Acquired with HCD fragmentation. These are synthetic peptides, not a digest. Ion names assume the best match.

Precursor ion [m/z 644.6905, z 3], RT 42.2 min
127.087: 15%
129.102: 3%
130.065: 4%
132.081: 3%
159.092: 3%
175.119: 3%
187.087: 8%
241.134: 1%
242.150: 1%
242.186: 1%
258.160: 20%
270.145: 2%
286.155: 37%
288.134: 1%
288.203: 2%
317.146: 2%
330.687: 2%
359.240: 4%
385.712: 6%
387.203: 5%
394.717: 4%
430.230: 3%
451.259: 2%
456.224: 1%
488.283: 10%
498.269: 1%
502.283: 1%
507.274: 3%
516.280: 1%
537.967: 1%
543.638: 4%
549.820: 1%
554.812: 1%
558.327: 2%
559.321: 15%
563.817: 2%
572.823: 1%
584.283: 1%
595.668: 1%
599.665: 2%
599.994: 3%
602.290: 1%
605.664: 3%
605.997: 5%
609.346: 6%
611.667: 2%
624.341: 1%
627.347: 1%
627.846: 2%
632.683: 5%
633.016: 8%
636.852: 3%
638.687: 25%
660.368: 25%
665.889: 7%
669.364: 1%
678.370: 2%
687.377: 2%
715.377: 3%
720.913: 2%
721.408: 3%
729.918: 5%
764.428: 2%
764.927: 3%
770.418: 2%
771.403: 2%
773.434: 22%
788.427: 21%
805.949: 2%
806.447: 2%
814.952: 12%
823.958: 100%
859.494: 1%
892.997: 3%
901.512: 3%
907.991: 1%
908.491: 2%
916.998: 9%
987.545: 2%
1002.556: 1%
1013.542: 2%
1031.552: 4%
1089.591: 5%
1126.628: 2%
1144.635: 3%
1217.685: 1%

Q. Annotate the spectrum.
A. y1 = 175.119; y2 = 288.203; y3 = 359.240; y4 = 488.283; y5 = 559.321; y6 = 660.368; y6^2 = 330.687; y7 = 788.427; y7^2 = 394.717; y8 = 901.512; y8^2 = 451.259; y9 = 1002.556; y10 = 1089.591; y11 = 1217.685; y11^2 = 609.346; y12^2 = 665.889; y13^2 = 729.918; y14^2 = 773.434; y15^2 = 823.958; y16^2 = 916.998; y16^3 = 611.667; b2 = 286.155; b3 = 387.203; b5 = 602.290; b6 = 715.377; b9 = 1031.552; b9^2 = 516.280; b10 = 1144.635; b10^2 = 572.823; b11^2 = 636.852; b12^2 = 687.377; y7-H2O = 770.418; y7-NH3 = 771.403; y7-H2O^2 = 385.712; y13-H2O^2 = 720.913; y13-NH3^2 = 721.408; y14-H2O^2 = 764.428; y14-NH3^2 = 764.927; y15-H2O^2 = 814.952; y16-H2O^2 = 907.991; y16-NH3^2 = 908.491; b4-H2O = 456.224; b5-H2O = 584.283; b9-H2O = 1013.542; b9-H2O^2 = 507.274; b10-H2O = 1126.628; b10-H2O^2 = 563.817; b11-H2O^2 = 627.846; b12-H2O^2 = 678.370; a2 = 258.160; precursor-H2O^3 = 638.687; internal QL = 242.150; internal LK = 242.186; internal WT = 288.134; internal TSQ = 317.146; internal TSQL = 430.230; imm(W) = 159.092

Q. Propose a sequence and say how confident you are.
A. VWTSQLKSTIQTAEALR (99%)